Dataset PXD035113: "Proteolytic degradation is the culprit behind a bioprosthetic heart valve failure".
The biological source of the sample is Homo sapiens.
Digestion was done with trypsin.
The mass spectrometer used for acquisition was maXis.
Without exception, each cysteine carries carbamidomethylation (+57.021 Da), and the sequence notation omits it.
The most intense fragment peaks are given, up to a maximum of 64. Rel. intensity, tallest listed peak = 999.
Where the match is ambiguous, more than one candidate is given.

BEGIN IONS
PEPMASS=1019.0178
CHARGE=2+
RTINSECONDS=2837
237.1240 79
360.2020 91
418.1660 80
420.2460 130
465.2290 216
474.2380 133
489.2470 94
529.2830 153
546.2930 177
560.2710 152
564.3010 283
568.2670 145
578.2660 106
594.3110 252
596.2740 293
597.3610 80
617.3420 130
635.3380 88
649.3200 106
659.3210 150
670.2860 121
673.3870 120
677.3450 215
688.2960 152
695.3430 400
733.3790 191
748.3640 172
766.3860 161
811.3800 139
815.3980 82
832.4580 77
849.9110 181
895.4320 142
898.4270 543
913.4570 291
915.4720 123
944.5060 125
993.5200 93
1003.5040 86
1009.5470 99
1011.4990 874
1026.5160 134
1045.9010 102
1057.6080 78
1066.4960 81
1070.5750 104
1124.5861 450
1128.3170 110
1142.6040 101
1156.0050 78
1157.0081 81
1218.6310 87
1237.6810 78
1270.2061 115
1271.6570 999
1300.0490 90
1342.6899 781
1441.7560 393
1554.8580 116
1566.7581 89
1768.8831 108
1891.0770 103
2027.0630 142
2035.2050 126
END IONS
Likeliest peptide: MSTYLVAFIISDFESVSK, 99%
Modifications: none; Calculated mass: 2036.0176 Da; Precursor error: +1.7 ppm; Matched intensity: 54%; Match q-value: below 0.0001; Source protein: Endoplasmic reticulum aminopeptidase 1 (ERAP1, Q9NZ08); Protein positions: 242-259; Order not fixed by the main ion series: M1-Y4, D12-E14, S15-K18
Peak assignments:
y_4: 420.25
y_7: 811.38
y_8: 898.43
y_9: 1011.50
y_10: 1124.59
y_11: 1271.66
y_12: 1342.69
y_13: 1441.76
y_14: 1554.86
b_5: 596.27
b_6: 695.34
b_7: 766.39
b_8: 913.46
b_9: 1026.52
y_17-18^2: 944.51
b_5-18: 578.27
b_6-18: 677.35
b_7-18: 748.36
b_8-18: 895.43